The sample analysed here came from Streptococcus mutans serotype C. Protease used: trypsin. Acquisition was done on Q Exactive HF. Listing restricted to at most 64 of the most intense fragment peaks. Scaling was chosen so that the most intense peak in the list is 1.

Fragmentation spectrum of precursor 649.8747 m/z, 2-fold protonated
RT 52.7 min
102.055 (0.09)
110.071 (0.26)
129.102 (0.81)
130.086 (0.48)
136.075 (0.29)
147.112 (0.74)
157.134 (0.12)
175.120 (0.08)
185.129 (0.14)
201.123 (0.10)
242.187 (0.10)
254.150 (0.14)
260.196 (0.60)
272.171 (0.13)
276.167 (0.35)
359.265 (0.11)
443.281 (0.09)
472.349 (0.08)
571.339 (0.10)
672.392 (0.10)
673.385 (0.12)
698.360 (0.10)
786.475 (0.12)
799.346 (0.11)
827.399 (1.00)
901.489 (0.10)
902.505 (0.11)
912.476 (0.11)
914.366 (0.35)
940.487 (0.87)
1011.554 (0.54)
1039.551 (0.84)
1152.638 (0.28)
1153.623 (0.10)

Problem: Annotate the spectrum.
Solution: 147.112 is y1 +K | 260.196 is y2 +L | 359.265 is y3 +V | 472.349 is y4 +L | 698.360 is b6 | 827.399 is b7 +E | 940.487 is b8 +L | 1039.551 is b9 +V | 1152.638 is b10 +L | 129.102 is y1-H2O | 130.086 is y1-NH3 | 242.187 is y2-H2O | 102.055 is a1 | 1011.554 is a9 | 157.134 is LA-CO internal | 185.129 is LA internal

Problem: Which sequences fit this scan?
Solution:
1. ERNNLAELVLK - 99%

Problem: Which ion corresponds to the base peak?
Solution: The peak at m/z 827.399 is b7: the first 7 residues (ERNNLAE), charge 1+.

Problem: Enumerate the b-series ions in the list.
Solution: b6, b7, b8, b9 and b10.

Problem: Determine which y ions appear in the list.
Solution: y1, y2, y3 and y4.

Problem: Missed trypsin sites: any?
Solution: Yes: after R2 (1 in all).